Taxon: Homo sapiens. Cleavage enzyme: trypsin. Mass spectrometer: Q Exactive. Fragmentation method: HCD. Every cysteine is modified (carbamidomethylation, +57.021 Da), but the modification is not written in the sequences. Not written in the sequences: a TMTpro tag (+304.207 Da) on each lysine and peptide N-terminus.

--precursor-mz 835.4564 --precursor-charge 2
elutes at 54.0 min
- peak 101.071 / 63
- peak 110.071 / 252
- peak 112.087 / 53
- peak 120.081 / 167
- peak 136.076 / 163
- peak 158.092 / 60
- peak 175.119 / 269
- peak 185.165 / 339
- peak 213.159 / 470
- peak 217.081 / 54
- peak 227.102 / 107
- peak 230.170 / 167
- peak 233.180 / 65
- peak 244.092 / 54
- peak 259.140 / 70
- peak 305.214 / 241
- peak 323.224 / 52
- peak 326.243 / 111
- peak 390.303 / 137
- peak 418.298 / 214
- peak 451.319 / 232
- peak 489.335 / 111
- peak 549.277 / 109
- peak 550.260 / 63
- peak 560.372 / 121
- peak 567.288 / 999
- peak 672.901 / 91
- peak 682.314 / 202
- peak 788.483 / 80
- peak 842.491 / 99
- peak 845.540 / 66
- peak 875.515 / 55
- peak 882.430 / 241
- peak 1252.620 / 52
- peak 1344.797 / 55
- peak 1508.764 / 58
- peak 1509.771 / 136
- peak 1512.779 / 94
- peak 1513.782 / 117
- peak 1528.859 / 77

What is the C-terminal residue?
Arginine, written R.

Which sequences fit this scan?
IAAIDSLN[Deamidated]QYTR [0.99]

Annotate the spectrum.
567.29 → y4
175.12 → y1
305.21 → cleaved tag
882.43 → y7
418.30 → b1
682.31 → y5
136.08 → imm. Y
390.30 → a1
560.37 → b3
489.34 → b2
549.28 → y4-H2O
788.48 → b5
259.14 → y2-NH3
550.26 → y4-NH3
101.07 → imm. Q
158.09 → y1-NH3
875.52 → b6
244.09 → int. N[Deamidated]Q
112.09 → imm. R-NH3
1252.62 → y11